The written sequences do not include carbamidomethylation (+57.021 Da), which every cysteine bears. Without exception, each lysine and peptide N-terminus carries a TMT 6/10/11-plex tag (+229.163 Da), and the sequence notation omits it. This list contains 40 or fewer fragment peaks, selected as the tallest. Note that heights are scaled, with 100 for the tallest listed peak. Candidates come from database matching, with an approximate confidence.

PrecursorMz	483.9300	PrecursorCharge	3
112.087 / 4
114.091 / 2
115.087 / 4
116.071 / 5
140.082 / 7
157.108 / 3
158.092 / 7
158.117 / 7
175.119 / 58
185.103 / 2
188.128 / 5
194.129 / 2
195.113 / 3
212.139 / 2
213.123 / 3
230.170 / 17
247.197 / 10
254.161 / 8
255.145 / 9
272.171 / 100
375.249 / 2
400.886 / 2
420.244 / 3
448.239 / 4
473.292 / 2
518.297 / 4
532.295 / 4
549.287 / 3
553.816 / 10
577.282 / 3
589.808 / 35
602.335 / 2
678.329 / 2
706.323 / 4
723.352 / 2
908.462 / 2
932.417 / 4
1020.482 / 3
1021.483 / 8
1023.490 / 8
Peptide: W(diox)EEKDPR [0.90]
PTMs: dioxidation on W1; Precursor error: +1.1 ppm; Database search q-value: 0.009; Protein match: NADH dehydrogenase [ubiquinone] 1 alpha subcomplex subunit 8 (Ndufa8, Q9DCJ5); Location: 48-54; Species: Mus musculus; Measured neutral mass: 1448.768 Da; Order not fixed by the main ion series: none
Fragment matches:
mz,ion
112.09,R-NH3 immonium
157.11,y1-H2O
158.09,y1-NH3
175.12,y1
230.17,whole tag
254.16,y2-H2O
255.15,y2-NH3
272.17,y2
420.24,a1
448.24,b1
473.29,internal KD
532.30,b4 2+
549.29,a2
577.28,b2
589.81,b5 2+
602.34,internal EKD
678.33,a3
706.32,b3

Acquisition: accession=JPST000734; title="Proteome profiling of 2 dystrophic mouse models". Taxonomy: Mus musculus. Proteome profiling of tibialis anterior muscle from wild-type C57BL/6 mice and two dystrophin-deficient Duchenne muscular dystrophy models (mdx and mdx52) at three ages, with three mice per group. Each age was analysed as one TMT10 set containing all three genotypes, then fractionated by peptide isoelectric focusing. Recorded for this sample: strain: C57BL/6 background; material: tibialis anterior muscle; health: mixed: healthy and Duchenne muscular dystrophy models; multiplexed genotypes: wild type, mdx, mdx52 (3 mice each); fraction: IEF fraction 58. enzyme=trypsin. Instrument: Q Exactive; fragmentation: HCD.